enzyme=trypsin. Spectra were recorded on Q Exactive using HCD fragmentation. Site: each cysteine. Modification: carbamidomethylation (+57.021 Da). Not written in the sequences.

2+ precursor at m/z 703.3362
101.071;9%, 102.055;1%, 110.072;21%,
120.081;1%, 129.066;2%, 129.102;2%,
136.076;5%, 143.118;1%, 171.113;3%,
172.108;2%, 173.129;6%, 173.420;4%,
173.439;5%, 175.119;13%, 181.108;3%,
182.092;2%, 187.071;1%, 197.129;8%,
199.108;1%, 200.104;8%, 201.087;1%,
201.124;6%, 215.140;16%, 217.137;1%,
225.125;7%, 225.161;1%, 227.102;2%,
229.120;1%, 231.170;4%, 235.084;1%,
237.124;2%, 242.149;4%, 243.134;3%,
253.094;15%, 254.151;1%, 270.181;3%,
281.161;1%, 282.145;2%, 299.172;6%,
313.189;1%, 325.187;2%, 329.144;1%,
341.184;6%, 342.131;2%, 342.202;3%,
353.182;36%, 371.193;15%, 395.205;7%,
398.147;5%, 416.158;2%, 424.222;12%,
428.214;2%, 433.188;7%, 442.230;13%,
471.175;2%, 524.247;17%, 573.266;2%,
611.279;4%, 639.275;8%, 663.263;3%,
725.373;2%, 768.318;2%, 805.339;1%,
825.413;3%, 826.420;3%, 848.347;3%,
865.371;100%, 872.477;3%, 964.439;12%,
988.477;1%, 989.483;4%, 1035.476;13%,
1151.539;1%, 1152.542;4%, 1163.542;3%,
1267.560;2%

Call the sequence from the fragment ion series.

Precursor m/z = 703.3362, charge = 2+, neutral mass = 1404.658 Da.

Take water plus a proton (19.018) as the start and read the y series from the C-terminus:
y1 175.119: +156.101 = R
y3 395.205: +220.086 = tentatively G + Y, order unknown
y4 524.247: +129.042 = E
y5 639.275: +115.028 = D
y6 768.318: +129.043 = E
y7 865.371: +97.053 = P
y8 964.439: +99.068 = V
y9 1035.476: +71.037 = A
y10 1163.542: +128.066 = Q
What is left from the last y ion to MH+: 242.12 = tentatively E + L/I, or K + N, order unknown

Start at 1.007 (a proton) and follow the b series from the N-terminus:
b2 243.134: +242.127 = tentatively E + L/I, or K + N, order unknown
b3 371.193: +128.059 = Q
b4 442.230: +71.037 = A

Reading, N- to C-terminus: <242.127>QAVPEDE<220.086>R (unresolved stretches are given as masses).

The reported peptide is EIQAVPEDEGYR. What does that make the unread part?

242.127 Da is EI, whose residues add up to 242.127.
220.086 Da is GY, whose residues add up to 220.085.
Whole peptide: calculated 1404.652 Da, measured 1404.658.

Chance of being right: 0.99
Annotation:
865.371 y7+
353.182 b3-H2O+
524.247 y4+
215.140 a2+
371.193 b3+
175.119 y1+
442.230 b4+
1035.476 y9+
424.222 b4-H2O+
964.439 y8+
101.071 imm. Q
197.129 internal-VP
639.275 y5+
200.104 internal-QA
433.188 y7++
395.205 y3+
225.125 b2-H2O+
299.172 internal-QAV
136.076 imm. Y
242.149 internal-IQ
171.113 internal-AV
848.347 y7-NH3+
243.134 b2+
1163.542 y10+
573.266 y10-H2O++
768.318 y6+
172.108 internal-QA-CO
227.102 internal-PE
471.175 internal-PEDE
342.131 internal-PED
199.108 internal-PE-CO
313.189 internal-IQA
143.118 internal-AV-CO
187.071 internal-EG
102.055 a1+